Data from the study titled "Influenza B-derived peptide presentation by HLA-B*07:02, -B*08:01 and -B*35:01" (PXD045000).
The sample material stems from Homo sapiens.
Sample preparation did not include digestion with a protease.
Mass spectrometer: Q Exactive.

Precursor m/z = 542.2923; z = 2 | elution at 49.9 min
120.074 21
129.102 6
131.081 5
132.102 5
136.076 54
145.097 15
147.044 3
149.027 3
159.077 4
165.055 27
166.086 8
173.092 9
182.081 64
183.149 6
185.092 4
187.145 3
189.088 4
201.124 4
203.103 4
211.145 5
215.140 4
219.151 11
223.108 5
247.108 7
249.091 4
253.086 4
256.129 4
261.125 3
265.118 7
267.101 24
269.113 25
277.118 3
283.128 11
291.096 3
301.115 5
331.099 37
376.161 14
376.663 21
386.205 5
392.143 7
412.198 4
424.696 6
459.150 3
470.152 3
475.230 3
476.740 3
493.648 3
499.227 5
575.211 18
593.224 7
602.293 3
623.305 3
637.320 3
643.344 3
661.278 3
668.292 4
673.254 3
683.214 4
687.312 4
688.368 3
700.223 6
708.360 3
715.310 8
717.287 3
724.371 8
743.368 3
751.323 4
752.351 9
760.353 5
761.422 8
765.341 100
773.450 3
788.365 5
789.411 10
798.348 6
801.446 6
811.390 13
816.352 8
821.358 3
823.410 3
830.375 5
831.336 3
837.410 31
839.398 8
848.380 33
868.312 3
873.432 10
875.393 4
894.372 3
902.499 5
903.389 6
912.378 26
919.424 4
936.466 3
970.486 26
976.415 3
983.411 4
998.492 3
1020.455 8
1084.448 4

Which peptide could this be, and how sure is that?
LPLKDSFTY
Assignment confidence: confident, 99%

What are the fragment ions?
y1 at 182.081, imm(Y) at 136.076, y8 at 970.486, y2 at 283.128, y7 at 873.432, y2-18 at 265.118, a2 at 183.149, b7 at 801.446, b2 at 211.145, y4-18 at 499.227, y6 at 760.353, b8 at 902.499, a7 at 773.450, int(PLKDSF) at 688.368, y8-18(2+) at 476.740

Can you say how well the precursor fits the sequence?
Calculation gives m/z 542.2897, hence an error of +4.8 ppm.

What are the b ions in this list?
b2, b7 and b8.